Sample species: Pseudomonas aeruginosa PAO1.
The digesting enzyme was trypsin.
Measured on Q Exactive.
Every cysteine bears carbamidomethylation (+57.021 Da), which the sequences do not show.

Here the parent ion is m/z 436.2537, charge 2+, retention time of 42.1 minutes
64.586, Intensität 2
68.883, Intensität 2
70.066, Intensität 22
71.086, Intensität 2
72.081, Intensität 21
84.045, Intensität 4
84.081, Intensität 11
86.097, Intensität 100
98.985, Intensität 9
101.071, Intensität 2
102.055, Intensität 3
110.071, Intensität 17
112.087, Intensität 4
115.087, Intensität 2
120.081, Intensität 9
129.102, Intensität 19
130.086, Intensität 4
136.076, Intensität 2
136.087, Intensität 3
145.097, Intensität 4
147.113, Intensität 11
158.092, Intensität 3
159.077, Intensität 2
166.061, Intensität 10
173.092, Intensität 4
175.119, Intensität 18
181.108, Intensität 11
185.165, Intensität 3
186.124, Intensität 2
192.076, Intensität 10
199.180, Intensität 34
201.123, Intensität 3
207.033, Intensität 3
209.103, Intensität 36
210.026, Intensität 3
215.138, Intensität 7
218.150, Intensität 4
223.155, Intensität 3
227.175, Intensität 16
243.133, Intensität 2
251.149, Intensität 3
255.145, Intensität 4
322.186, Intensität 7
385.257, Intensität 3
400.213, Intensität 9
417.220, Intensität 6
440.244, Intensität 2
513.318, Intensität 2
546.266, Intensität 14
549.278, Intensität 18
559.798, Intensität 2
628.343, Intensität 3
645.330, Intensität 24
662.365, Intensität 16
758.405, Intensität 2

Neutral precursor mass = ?
That works out to 870.493 Da: (m/z − 1.00728) × 2.

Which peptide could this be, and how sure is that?
LLVEQNR
Assignment confidence: 0.98

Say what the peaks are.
{"y1": 175.119, "y3": 417.220, "y4": 546.266, "y5": 645.330, "b2": 227.175, "y1-NH3": 158.092, "a2": 199.180, "V immonium": 72.081, "E-H2O immonium": 84.045, "L/I immonium": 86.097, "Q immonium": 101.071, "E immonium": 102.055, "R-NH3 immonium": 112.087}

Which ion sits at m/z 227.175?
The annotation at m/z 227.175 is b2, which stands for the first 2 residues (LL), charge 1+.